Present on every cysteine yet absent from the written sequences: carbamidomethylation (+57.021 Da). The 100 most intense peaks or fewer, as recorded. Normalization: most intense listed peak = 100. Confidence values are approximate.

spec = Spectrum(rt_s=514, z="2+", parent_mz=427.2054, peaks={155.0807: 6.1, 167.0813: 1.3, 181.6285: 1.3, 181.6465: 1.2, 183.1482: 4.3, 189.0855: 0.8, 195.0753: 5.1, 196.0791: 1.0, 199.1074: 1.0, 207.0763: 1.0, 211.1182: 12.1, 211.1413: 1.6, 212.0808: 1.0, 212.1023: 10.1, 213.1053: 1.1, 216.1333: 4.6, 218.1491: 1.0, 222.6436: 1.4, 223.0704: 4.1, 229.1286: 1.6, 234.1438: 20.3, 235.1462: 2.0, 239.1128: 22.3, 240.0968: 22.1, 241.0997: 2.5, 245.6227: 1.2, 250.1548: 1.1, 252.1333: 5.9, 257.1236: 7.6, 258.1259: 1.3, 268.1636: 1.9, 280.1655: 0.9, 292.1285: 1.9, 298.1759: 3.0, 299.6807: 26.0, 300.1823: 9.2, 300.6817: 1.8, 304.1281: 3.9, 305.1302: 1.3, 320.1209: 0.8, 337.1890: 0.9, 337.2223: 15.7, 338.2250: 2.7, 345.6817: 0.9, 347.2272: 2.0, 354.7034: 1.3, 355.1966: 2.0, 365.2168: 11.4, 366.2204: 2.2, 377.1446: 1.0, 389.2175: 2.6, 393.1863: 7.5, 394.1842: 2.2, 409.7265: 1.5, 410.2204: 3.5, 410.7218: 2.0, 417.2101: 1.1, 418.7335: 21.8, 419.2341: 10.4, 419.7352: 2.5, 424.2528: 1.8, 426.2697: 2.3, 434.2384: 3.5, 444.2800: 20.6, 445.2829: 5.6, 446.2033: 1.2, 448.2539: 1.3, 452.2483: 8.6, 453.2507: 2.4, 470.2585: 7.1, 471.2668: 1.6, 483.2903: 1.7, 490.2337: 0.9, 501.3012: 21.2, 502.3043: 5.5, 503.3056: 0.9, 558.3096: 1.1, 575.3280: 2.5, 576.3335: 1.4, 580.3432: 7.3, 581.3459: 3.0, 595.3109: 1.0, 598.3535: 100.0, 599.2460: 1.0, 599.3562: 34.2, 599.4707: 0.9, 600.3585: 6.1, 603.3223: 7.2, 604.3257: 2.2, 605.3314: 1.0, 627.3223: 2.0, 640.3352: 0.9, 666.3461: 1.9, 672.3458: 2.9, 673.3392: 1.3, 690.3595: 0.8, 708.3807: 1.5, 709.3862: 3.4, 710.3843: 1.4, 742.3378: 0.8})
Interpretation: SENASFAK (prob. 90%)
Chemical formula: C36H56N10O14; Calculated monoisotopic mass: 852.3977 Da; Cleavages seen: 3 of 7; Measured neutral mass: 852.396 Da; Residues the ladder does not order: S1-A4, A7-K8
Fragment ions: 218.1491 y2, 365.2168 y3, 452.2483 y4, 434.2384 y4-H2O, 189.0855 a2, 366.2204 y3 iso1, 453.2507 y4 iso1
Likely co-fragmented peptide: QQPGPLSK (2+, m/z 427.74): 234.1438 y2, 257.1236 b2, 347.2272 y3, 444.2800 y4, 501.3012 y5, 598.3535 y6

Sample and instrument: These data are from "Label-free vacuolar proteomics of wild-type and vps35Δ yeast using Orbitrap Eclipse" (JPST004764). Sample source (organism): Saccharomyces cerevisiae. The sample: strain: BY4741; material: isolated vacuoles; genotype: vps35 deletion; time: stationary phase. The proteins were cleaved with trypsin. The measurements used Orbitrap Eclipse as the mass spectrometer and HCD for fragmentation.